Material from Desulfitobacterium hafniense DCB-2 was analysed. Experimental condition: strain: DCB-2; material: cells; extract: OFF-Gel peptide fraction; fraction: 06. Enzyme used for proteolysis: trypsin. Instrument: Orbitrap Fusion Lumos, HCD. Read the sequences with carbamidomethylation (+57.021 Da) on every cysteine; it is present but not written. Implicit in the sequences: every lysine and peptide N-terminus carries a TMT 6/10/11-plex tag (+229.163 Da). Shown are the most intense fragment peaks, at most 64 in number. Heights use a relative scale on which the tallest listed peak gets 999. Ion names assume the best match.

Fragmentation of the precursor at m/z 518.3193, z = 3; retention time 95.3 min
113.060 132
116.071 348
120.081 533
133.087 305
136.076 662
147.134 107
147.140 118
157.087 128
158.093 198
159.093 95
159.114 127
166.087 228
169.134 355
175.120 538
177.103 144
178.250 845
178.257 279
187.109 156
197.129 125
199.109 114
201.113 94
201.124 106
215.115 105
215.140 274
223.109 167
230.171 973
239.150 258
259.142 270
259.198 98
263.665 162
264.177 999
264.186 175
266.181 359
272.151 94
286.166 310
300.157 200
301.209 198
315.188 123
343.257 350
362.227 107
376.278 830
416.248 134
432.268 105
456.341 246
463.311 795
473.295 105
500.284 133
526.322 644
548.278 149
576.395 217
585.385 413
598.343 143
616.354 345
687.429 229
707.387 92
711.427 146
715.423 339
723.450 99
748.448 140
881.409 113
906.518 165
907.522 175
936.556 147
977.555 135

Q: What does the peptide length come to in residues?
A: The peptide is 10 residues long.

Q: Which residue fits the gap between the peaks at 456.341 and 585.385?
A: The step is 129.044; glutamate (E) has residue mass 129.043 and matches it.

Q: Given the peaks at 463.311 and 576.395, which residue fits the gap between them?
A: A residue mass of 113.084, that of leucine or isoleucine (L/I), matches the observed gap of 113.084.

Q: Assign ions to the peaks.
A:
* 376.278 = y1 +K
* 463.311 = y2 +S
* 576.395 = y3 +L
* 343.257 = b1 +L
* 456.341 = b2 +I
* 585.385 = b3 +E
* 748.448 = b4 +Y
* 906.518 = b6 +TG
* 977.555 = b7 +A
* 687.429 = y5-NH3
* 136.076 = imm. Y
* 230.171 = intact tag
* 907.522 = b6 iso1

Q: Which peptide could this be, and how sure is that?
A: LIEYTGALSK
Chance of being right: 99%
Runners-up: none